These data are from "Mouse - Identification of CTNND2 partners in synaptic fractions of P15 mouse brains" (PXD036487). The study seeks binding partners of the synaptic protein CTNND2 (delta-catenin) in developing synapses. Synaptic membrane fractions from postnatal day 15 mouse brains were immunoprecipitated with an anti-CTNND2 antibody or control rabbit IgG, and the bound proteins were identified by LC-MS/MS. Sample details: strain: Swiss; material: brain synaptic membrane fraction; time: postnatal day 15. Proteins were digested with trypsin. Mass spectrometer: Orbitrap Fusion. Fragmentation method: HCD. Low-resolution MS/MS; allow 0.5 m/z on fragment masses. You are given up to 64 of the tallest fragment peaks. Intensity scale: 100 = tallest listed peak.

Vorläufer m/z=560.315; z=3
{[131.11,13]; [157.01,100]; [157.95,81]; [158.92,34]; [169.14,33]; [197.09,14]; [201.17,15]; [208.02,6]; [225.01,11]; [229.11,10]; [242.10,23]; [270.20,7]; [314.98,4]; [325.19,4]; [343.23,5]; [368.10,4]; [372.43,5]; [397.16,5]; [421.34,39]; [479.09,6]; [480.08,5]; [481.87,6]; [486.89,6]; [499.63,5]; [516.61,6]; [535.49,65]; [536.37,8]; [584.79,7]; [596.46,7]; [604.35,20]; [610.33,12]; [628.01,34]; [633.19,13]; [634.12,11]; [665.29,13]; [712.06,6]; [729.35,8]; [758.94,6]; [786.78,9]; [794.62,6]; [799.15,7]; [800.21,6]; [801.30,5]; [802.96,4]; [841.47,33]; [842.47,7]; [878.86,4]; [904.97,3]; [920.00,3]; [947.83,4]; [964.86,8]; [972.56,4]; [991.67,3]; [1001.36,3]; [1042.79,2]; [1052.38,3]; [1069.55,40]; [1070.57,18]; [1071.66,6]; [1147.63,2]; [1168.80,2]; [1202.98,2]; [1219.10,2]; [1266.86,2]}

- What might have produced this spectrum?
  - LQTAPVPMPDLKNVR, probability 0.99

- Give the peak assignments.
  841.47 → y7
421.34 → y7++
972.56 → y8
486.89 → y8++
1069.55 → y9
535.49 → y9++
1168.80 → y10
584.79 → y10++
633.19 → y11++
242.10 → b2
343.23 → b3
610.33 → b6
157.01 → y1-H2O
225.01 → b2-NH3
397.16 → b4-NH3
842.47 → y7 iso1
1070.57 → y9 iso1

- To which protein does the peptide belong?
  Microtubule-associated protein tau (Mapt, P10637), residues 535 to 549.